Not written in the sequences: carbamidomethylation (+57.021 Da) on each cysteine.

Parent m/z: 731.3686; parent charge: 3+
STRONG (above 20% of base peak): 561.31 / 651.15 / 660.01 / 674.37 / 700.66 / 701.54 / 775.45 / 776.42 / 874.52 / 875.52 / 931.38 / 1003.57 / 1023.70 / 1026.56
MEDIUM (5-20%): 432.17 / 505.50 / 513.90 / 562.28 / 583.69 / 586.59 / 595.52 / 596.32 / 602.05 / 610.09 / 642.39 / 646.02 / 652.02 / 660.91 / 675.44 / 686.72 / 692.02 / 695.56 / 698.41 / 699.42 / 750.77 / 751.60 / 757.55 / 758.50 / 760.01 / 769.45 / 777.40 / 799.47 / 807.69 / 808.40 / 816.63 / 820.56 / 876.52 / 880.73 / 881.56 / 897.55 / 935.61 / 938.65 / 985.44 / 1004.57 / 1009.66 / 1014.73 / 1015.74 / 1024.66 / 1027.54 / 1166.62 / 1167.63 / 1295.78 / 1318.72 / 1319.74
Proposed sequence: VTHVFNAQEYEVTLEN[+0.9840]GIK
Confidence: 0.95
Chemical formula: C98H150N24O33
Calculated mass: 2191.0797 Da
Precursor mass error: +1.9 ppm
Cleavages seen: 12 of 18
Protein: Translation initiation factor IF-1 (infA, Q601J2)
Order taken from the database: V1-N6, G17-I18
What each peak is: 432.17 = y(4); 561.31 = y(5); 674.37 = y(6); 775.45 = y(7); 874.52 = y(8); 1003.57 = y(9); 1166.62 = y(10); 583.69 = y(10) 2+; 1295.78 = y(11); 698.41 = b(6); 769.45 = b(7); 897.55 = b(8); 1026.56 = b(9); 513.90 = b(9) 2+; 595.52 = b(10) 2+; 1318.72 = b(11); 660.01 = b(11) 2+; 760.01 = b(13) 2+; 816.63 = b(14) 2+; 938.65 = b(16) 2+; 1023.70 = b(18) 2+; 1014.73 = b(18)-H2O 2+; 562.28 = y(5) 13C; 675.44 = y(6) 13C; 776.42 = y(7) 13C; 875.52 = y(8) 13C; 1004.57 = y(9) 13C; 1027.54 = b(9) 13C; 1167.63 = y(10) 13C; 1319.74 = b(11) 13C

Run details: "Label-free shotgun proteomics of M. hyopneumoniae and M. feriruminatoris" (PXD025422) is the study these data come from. The study covers Mesomycoplasma hyopneumoniae 232 and Mycoplasma feriruminatoris. Conditions of this sample: strain: 232; material: cells; medium: Hayflick medium without glucose with 0.5% sodium pyruvate; time: 48 h growth. The sample was digested using trypsin. How were the spectra acquired? On LTQ Orbitrap Velos, using CID. The fragment scans are low resolution (about ±0.5 m/z).